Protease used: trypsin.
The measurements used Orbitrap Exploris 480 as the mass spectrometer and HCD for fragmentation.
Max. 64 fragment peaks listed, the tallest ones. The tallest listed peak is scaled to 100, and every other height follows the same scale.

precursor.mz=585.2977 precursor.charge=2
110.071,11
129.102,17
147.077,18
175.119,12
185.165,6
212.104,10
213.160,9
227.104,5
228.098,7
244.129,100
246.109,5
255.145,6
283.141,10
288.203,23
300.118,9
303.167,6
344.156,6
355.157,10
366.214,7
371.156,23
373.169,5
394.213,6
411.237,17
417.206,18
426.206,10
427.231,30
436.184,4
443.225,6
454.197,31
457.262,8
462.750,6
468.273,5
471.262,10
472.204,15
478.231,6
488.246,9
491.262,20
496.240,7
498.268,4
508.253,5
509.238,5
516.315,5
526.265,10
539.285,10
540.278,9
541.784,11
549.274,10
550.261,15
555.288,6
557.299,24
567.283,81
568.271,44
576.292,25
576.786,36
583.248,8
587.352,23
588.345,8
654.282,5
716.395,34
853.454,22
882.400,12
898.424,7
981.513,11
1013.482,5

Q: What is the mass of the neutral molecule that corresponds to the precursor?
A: 1168.581 Da, which is the difference m/z − 1.00728 multiplied by 2.

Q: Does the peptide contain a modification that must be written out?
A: No modifications to list.

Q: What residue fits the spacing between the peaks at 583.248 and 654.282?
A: The spacing comes out at 71.034. That corresponds to alanine (A), residue mass 71.037.

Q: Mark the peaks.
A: 175.119 (y1) | 288.203 (y2) | 516.315 (y4) | 587.352 (y5) | 716.395 (y6) | 853.454 (y7) | 427.231 (y7²⁺) | 462.750 (y8²⁺) | 981.513 (y9) | 491.262 (y9²⁺) | 541.784 (y10²⁺) | 246.109 (b3) | 583.248 (b6) | 654.282 (b7) | 882.400 (b9) | 228.098 (b3-H2O) | 576.292 (precursor-H2O²⁺) | 576.786 (precursor-NH3²⁺) | 110.071 (H immonium)

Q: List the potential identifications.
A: STGAHEAVELR
Conf.: near certain

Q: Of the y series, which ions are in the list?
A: y1, y2, y4, y5, y6, y7, y8, y9 and y10.